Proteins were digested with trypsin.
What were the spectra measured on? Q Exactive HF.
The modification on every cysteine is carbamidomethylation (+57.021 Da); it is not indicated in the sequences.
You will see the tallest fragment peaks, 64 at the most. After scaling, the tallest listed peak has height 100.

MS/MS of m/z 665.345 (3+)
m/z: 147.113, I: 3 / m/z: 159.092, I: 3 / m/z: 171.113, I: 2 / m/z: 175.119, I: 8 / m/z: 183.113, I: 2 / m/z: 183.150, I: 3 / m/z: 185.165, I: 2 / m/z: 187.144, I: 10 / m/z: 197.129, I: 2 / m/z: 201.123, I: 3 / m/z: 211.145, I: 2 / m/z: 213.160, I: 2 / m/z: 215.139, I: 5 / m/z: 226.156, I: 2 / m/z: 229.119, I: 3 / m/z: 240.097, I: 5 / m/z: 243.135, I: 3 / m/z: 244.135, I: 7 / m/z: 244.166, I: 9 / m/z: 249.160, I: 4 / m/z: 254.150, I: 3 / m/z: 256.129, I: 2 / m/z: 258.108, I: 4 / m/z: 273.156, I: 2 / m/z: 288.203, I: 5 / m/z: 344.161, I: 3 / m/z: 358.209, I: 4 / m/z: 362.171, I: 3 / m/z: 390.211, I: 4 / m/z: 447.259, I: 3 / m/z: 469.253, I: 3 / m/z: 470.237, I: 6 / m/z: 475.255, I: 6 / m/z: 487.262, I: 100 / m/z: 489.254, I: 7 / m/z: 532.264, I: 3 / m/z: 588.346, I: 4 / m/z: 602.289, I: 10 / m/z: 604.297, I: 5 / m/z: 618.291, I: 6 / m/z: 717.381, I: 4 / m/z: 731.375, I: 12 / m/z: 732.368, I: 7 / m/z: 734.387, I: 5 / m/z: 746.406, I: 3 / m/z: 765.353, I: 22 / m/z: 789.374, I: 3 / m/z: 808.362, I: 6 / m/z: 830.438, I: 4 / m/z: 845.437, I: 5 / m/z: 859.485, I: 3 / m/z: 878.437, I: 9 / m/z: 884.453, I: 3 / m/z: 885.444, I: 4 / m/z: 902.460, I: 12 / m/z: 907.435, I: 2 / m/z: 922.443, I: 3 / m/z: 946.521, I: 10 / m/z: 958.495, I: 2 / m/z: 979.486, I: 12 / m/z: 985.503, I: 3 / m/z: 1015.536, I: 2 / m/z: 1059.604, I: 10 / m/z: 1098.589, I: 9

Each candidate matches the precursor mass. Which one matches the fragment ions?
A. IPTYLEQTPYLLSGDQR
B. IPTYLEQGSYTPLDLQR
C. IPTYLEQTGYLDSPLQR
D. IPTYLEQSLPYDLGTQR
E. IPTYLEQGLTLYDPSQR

Chosen: E (IPTYLEQGLTLYDPSQR).

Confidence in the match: 99%
Labelled peaks: 171.113 [internal GL], 175.119 [y1], 183.150 [a2], 187.144 [internal LT-CO], 197.129 [internal LT-H2O], 211.145 [b2], 215.139 [internal LT], 240.097 [internal EQ-H2O], 243.135 [internal LE], 244.135 [y4 2+], 258.108 [internal EQ], 344.161 [internal PTY-H2O], 362.171 [internal PTY], 390.211 [y3], 447.259 [a4], 469.253 [y4-H2O], 470.237 [y4-NH3], 475.255 [b4], 487.262 [y4], 588.346 [b5], 602.289 [y5], 604.297 [internal PTYLE], 717.381 [b6], 765.353 [y6], 845.437 [b7], 878.437 [y7], 884.453 [b8-H2O], 885.444 [b8-NH3], 902.460 [b8], 979.486 [y8], 1098.589 [b10-H2O]